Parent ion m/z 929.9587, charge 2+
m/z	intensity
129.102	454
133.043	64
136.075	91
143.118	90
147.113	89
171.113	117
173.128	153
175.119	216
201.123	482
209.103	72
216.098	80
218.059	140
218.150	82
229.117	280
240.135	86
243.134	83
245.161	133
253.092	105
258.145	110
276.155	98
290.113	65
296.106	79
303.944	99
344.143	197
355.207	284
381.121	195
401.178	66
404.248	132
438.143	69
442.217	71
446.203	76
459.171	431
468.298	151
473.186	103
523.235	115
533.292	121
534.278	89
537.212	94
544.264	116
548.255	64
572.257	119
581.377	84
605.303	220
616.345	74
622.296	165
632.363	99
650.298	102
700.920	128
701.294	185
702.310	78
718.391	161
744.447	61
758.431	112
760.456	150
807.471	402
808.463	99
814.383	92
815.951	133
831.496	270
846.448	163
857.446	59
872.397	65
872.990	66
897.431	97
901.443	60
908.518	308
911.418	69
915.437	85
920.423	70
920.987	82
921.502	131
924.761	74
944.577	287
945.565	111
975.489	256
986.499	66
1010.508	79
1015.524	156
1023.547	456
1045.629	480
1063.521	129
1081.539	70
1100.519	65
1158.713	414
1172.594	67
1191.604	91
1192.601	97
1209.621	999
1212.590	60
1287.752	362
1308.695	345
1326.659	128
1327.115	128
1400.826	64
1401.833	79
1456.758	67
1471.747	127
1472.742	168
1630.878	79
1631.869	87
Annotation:
y1	147.113
y2	218.150
y3	355.207
y4	468.298
y5	581.377
y7	807.471
y8	908.518
y9	1023.547
y10	1209.621
y11	1308.695
y12	1471.747
y15²⁺	901.443
b2	171.113
b6	650.298
y1-H2O	129.102
y2-NH3	201.123
y10-H2O	1191.604
y10-NH3	1192.601
a2	143.118
int(GC(cam)Y)	381.121
immonium C(cam)	133.043
immonium Y	136.075
y12 iso1	1472.742
ID: GIGC(cam)YVWDTPEILHAK, firm
Modifications: carbamidomethylation on C4 | Molecular formula: C85H127N21O24S | Error: -3.0 ppm | Matched intensity: 35% | Backbone bonds with an ion: 13 of 15 | Protein: Nebulin (Neb, A0A571BF58) | Position in protein: 5577-5592 | Species: Mus musculus | Observed mass: 1857.903 Da | Order taken from the database: G3-C4, P10-E11
Apparently also in the isolation window: DIDDLELTLAKVEKEK, charge 2, m/z 930.00; its peaks: b2 229.117, y2 276.155, b3 344.143, y3 404.248, b4 459.171, y4 533.292, b5 572.257, y5 632.363, b6 701.294, y6 760.456, b7 814.383, y7 831.496, y8 944.577, y9 1045.629, y10 1158.713, y11 1287.752, y12 1400.826, y14 1630.878

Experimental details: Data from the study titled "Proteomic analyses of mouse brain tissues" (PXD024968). Taxon: Mus musculus. Protein digestion was performed with trypsin. Fragmentation: HCD; instrument: Q Exactive HF.